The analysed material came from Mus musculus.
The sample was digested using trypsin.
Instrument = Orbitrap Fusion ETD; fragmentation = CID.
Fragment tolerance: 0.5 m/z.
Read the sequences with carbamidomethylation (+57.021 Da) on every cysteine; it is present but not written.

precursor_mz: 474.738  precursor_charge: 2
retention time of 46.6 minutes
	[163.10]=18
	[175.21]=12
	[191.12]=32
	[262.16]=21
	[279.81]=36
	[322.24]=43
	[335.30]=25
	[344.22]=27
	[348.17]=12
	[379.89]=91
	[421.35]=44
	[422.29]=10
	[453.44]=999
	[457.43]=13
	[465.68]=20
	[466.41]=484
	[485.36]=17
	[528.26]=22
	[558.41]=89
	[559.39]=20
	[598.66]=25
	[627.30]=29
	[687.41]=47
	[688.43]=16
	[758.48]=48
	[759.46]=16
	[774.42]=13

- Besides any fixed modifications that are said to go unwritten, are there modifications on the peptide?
  Yes - carbamylation on the N-terminus.

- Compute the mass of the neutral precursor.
  947.461 Da, where the mass equals 2 times (m/z − 1.00728).

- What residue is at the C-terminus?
  R (arginine).

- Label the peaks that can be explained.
  175.21 [y1 +R], 322.24 [y2 +F], 421.35 [y3 +V], 558.41 [y4 +H], 279.81 [y4^2], 687.41 [y5 +E], 344.22 [y5^2], 758.48 [y6 +A], 379.89 [y6^2], 191.12 [b1 +(carb)-F], 262.16 [b2 +A], 528.26 [b4 +EH], 627.30 [b5 +V], 774.42 [b6 +F], 335.30 [y5-18^2], 163.10 [a1], 422.29 [y3 isotope], 559.39 [y4 isotope], 688.43 [y5 isotope], 759.46 [y6 isotope]

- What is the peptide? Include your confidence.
  * (carb)-FAEHVFR, very likely

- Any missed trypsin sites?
  Zero.

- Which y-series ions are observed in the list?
  y1, y2, y3, y4, y5 and y6.

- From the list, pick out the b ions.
  b1, b2, b4, b5 and b6.

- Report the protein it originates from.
  Neuron-specific calcium-binding protein hippocalcin (Hpca, P84075), residues 64 to 70; it is shared, with other genes numbering 2.